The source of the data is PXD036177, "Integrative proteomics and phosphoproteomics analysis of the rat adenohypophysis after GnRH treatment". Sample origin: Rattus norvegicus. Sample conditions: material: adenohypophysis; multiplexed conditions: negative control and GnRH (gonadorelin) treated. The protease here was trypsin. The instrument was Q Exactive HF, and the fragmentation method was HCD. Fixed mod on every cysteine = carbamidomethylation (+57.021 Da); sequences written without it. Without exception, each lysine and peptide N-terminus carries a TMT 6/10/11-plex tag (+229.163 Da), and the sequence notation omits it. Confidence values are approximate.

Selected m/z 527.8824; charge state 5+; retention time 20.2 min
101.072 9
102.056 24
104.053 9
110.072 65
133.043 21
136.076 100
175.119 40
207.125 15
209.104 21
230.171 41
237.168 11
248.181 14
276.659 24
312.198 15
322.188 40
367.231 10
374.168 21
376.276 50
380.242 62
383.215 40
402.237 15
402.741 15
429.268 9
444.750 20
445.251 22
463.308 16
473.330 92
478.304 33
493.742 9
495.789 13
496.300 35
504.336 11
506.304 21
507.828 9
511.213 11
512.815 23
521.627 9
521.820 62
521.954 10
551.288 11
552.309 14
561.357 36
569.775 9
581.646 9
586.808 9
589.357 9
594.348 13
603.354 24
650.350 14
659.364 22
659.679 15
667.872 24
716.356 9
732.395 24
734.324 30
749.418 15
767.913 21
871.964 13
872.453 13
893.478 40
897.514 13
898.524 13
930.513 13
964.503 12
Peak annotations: y1 = 175.119 | y3 = 383.215 | y4 = 496.300 | y5 = 659.364 | y7 = 893.478 | y8 = 964.503 | y9++ = 551.288 | y10++ = 586.808 | b3++ = 380.242 | b5++ = 478.304 | b6++ = 521.820 | b7++ = 603.354 | b8++ = 667.872 | b9++ = 732.395 | b10++ = 767.913 | b12++ = 871.964 | b12+++ = 581.646 | b14+++ = 659.679 | b6-H2O++ = 512.815 | b7-H2O++ = 594.348 | int(AH) = 209.104 | int(IAH) = 322.188 | E immonium = 102.056 | H immonium = 110.072 | Y immonium = 136.076 | tag ion = 230.171
Leading candidate: GDKPVSYEEAHAPHYIAHR
Certainty: 0.99
Mods: only the fixed ones | Calculated monoisotopic mass: 2634.3709 Da | Cleavages seen: 13 of 18 | Protein: Mitochondrial ribosomal protein S24 (Mrps24, A9UMV2) | Protein positions: 47-65 | Species: Rattus norvegicus